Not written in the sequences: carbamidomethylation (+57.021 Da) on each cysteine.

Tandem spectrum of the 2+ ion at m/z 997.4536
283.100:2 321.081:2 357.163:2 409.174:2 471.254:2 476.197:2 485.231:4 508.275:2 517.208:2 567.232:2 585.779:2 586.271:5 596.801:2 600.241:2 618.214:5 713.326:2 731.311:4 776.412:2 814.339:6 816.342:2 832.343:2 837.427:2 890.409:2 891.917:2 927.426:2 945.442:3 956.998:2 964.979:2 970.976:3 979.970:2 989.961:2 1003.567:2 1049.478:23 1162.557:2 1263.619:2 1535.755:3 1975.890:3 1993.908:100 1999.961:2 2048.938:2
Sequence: DVNECLTIPEACKGEMK
How sure: strong, 90%
Elemental formula: C81H136N22O30S3
Calculated mass: 1992.8955 Da
Precursor mass error: -1.4 ppm
Species: Homo sapiens
Observed mass: 1992.893 Da
Fragment ions: y(9) = 1049.478 | y(10) = 1162.557 | y(11) = 1263.619 | y(15)^2+ = 890.409 | b(5) = 618.214 | b(6) = 731.311 | b(7) = 832.343 | b(8) = 945.442 | b(7)-H2O = 814.339 | b(8)-H2O = 927.426 | parent = 1993.908 | int NECL = 517.208 | int PEACK = 586.271

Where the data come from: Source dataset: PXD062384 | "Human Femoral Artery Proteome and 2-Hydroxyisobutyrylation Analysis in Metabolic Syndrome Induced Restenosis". The sample comes from Homo sapiens. Cleaved with trypsin. The data come from timsTOF Pro. Processing: isotope clusters collapsed and converted to charge 1; other peaks left as measured.